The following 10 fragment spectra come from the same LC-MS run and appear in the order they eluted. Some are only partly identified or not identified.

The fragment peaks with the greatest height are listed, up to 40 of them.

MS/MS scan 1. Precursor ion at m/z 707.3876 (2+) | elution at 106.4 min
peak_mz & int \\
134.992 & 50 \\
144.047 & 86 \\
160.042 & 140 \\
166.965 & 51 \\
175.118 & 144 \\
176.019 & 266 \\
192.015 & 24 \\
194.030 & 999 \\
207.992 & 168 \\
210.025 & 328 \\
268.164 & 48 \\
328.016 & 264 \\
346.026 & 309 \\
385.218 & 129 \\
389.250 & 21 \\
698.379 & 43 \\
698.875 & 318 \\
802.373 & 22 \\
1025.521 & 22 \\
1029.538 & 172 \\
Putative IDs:
  RVEPELTAELTR: probable, 90%
Modified residues: none
Calculated mass: 1412.7623 Da
Intensity explained: 24%
Protein match: DnaK protein (PP_4849, Q88DH6)
Identified fragments: 698.875 parent-17(2+) | 1029.538 y(9) | 175.118 y(1) | 385.218 b(3) | 698.379 parent-18(2+) | 1025.521 b(9) | 389.250 y(3)

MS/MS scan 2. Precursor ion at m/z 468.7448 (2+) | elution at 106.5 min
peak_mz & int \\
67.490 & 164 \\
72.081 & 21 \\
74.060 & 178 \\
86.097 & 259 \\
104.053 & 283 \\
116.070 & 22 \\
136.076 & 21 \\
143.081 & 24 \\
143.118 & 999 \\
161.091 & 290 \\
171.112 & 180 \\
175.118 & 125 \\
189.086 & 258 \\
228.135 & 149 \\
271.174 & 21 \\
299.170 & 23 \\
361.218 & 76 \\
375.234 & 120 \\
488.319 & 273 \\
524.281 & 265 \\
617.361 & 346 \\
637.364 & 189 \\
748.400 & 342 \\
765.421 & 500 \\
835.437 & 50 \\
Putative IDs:
  TSMELSLR: confident, 99%
Modified residues: none
Calculated mass: 935.4746 Da
Intensity explained: 49%
Protein match: Queuine tRNA-ribosyltransferase (tgt, Q88PL7)
Identified fragments: 617.361 y(5) | 748.400 y(6) | 161.091 a(2) | 104.053 M immonium | 488.319 y(4) | 86.097 L/I immonium | 189.086 b(2) | 74.060 a(1) | 175.118 y(1) | 375.234 y(3) | 835.437 y(7) | 271.174 y(2)-17

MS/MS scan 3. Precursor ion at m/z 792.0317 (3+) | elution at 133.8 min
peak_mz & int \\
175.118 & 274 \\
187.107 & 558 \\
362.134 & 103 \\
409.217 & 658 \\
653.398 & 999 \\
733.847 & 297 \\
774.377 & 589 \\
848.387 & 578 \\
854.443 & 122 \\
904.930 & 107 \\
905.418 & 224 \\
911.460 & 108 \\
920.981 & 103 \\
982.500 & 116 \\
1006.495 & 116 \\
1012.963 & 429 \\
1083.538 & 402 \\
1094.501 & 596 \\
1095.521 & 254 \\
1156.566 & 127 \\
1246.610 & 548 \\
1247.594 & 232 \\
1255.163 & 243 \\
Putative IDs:
  SVYSEINDGYYTNSDYKVTR: probable, 90%
Modified residues: none
Calculated mass: 2373.0761 Da
Intensity explained: 50%
Protein match: Outer membrane ferripyoverdine receptor FpvA, TonB-dependent (fpvA, Q88F81)
Identified fragments: 1094.501 y(18)(2+) | 848.387 y(14)(2+) | 187.107 b(2) | 1246.610 y(10) | 1012.963 y(17)(2+) | 1083.538 y(9) | 733.847 y(12)(2+) | 175.118 y(1) | 982.500 y(8) | 904.930 y(15)(2+)

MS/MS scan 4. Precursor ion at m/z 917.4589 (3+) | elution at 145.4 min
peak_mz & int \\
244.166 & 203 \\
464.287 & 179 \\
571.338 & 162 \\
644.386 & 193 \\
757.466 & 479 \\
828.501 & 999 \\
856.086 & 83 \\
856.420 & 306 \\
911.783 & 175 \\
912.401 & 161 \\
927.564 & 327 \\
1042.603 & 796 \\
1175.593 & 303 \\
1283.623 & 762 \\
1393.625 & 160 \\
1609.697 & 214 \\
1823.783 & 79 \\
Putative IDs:
  ALSEGVEYRDASDTDVDVALNRLNK: probable, 90%
Modified residues: none
Calculated mass: 2749.3519 Da
Intensity explained: 95%
Protein match: Succinate dehydrogenase flavoprotein subunit (sdhA, Q88FA7)
Identified fragments: 828.501 y(7) | 1042.603 y(9) | 1283.623 y(23)(2+) | 757.466 y(6) | 927.564 y(8) | 1175.593 y(21)(2+) | 1609.697 b(15) | 244.166 a(3) | 644.386 y(5) | 464.287 y(8)(2+) | 911.783 parent-17(3+) | 571.338 y(10)(2+) | 912.401 b(17)(2+) | 1393.625 b(13) | 856.086 y(23)(3+) | 1823.783 b(17)

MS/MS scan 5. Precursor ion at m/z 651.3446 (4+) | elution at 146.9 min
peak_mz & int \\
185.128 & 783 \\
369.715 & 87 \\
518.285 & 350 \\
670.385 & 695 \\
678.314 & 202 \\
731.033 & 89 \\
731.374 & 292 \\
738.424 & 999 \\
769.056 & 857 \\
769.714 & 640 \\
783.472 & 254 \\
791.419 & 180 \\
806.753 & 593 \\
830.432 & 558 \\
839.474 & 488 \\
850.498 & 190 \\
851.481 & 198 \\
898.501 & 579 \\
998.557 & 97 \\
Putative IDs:
  IAINGSQEDRAAIEVHDIGLEPVR: probable, 90%
Modified residues: none
Calculated mass: 2601.3511 Da
Intensity explained: 59%
Protein match: Sulphite reductase hemoprotein, beta subunit (cysI, Q88KB9)
Identified fragments: 769.056 y(21)(3+) | 185.128 b(2) | 670.385 y(6) | 806.753 y(22)(3+) | 898.501 y(8) | 830.432 y(23)(3+) | 518.285 y(9)(2+) | 783.472 y(7) | 731.033 y(20)(3+)

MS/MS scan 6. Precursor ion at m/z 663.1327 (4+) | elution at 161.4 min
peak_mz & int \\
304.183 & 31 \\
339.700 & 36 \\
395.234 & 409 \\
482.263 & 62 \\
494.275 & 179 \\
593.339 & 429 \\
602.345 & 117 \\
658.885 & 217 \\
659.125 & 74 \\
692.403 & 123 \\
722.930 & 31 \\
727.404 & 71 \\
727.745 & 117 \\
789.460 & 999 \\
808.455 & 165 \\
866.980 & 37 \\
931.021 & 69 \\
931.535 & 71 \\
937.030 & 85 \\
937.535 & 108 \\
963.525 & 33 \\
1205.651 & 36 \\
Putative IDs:
  KVIEHAVADLEKITGQKPVVTFAR: confident, 99%
Modified residues: none
Calculated mass: 2648.5014 Da
Intensity explained: 91%
Protein match: Large ribosomal subunit protein uL5 (rplE, Q88QM3)
Identified fragments: 789.460 y(7) | 593.339 y(5) | 395.234 y(7)(2+) | 658.885 y(12)(2+) | 494.275 y(4) | 692.403 y(6) | 727.745 y(20)(3+) M+1 | 602.345 y(11)(2+) | 937.535 y(17)(2+) M+1 | 937.030 y(17)(2+) | 727.404 y(20)(3+) | 931.021 b(17)(2+) | 482.263 b(9)(2+) | 866.980 b(16)(2+) | 339.700 b(6)(2+) | 1205.651 b(11) | 963.525 b(9) | 304.183 b(5)(2+) | 722.930 y(13)(2+)

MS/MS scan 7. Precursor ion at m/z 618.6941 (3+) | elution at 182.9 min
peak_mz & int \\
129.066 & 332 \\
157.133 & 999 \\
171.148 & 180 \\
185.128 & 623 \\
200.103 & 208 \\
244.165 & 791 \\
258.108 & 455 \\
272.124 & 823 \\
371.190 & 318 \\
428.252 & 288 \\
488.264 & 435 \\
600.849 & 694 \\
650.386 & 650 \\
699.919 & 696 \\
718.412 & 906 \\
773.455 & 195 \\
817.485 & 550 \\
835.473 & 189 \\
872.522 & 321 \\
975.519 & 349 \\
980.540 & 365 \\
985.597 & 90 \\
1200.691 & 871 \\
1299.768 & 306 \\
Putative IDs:
  LADGVVVGSALVDKIAQAK: probable, 90%
Modified residues: none
Calculated mass: 1853.0622 Da
Intensity explained: 63%
Protein match: Tryptophan synthase alpha chain (trpA, Q88RP7)
Identified fragments: 157.133 a(2) | 1200.691 y(12) | 272.124 int DGV | 699.919 y(14)(2+) | 600.849 y(12)(2+) | 650.386 y(13)(2+) | 185.128 b(2) | 872.522 y(8) | 371.190 int DGVV | 1299.768 y(13) | 428.252 y(8)-17(2+) | 200.103 int AQ | 773.455 y(7) | 835.473 y(17)(2+) | 985.597 y(9)

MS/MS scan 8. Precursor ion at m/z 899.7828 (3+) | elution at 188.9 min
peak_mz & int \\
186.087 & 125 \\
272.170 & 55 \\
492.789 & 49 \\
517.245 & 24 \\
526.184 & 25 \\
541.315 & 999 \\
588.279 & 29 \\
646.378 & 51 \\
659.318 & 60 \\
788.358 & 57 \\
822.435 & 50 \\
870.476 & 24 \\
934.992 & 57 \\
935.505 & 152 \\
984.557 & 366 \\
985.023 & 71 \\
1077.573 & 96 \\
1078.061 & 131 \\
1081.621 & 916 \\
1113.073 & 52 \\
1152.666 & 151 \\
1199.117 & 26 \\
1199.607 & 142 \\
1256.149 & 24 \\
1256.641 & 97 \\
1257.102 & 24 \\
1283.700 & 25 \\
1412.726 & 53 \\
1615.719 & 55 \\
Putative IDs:
  ANNGDAWVQASGKDMAPPQISAEVLK: possible, 60%
  ANNGDAWVEAAGKEMAPPQISAEVLK with an M+1 precursor: unlikely, 25%
More than one peptide fits the precursor and some of the fragments.
Identified fragments (top candidate): 541.315 y(10)(2+) | 1081.621 y(10) | 1152.666 y(11) | 1199.607 y(23)(2+) | 1078.061 y(20)(2+) | 186.087 b(2) | 1256.641 y(24)(2+) | 985.023 y(19)(2+) | 646.378 y(6) | 492.789 y(9)(2+) | 1283.700 y(12) | 526.184 b(6)-17

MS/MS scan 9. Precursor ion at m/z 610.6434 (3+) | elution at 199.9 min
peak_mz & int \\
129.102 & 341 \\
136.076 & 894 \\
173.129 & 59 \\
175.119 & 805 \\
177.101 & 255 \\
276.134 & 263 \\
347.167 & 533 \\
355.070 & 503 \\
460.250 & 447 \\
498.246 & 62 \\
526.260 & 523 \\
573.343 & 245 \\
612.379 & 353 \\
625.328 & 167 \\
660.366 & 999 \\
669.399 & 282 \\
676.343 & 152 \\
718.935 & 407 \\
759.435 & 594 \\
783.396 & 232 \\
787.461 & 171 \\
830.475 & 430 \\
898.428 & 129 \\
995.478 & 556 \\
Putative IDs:
  YNNSSSYALAVSLLGDR: probable, 90%
Modified residues: none
Calculated mass: 1828.8955 Da
Intensity explained: 50%
Protein match: Membrane-bound lytic murein transglycosylase (PP_4798, Q88DM7)
Identified fragments: 660.366 y(6) | 136.076 Y immonium | 175.119 y(1) | 759.435 y(7) | 347.167 y(3) | 460.250 y(4) | 830.475 y(8)

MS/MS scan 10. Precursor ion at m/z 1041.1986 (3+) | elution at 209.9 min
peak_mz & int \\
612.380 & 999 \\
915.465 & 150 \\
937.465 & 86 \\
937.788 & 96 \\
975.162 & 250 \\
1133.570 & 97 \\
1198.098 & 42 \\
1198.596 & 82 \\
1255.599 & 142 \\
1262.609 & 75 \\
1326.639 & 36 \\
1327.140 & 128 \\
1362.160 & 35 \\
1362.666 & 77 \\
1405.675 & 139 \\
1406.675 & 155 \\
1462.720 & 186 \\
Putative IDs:
  VVLSAEQEGDHILLSISDDGKGMDPNILR: probable, 90%
Modified residues: none
Calculated mass: 3120.5761 Da
Intensity explained: 60%
Protein match: Chemotaxis protein CheA (cheA, Q88EW4)
Identified fragments: 612.380 y(5) | 915.465 y(8) | 1255.599 b(24)(2+) | 1405.675 y(26)(2+) | 1133.570 y(21)(2+) | 1362.666 y(25)(2+) M+1 | 1326.639 y(24)(2+) | 1362.160 y(25)(2+)

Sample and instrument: Source organism: Pseudomonas putida KT2440. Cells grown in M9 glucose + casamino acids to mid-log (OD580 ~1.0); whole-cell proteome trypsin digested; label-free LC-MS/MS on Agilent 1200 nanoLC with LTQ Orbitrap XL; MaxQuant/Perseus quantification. Experimental condition: strain: PaW85 (KT2440 isogenic); material: whole cells; genotype: truA deletion; medium: M9 glucose + casamino acids; time: mid-log phase. For digestion, trypsin was used. Note that the instrument was LTQ Orbitrap XL.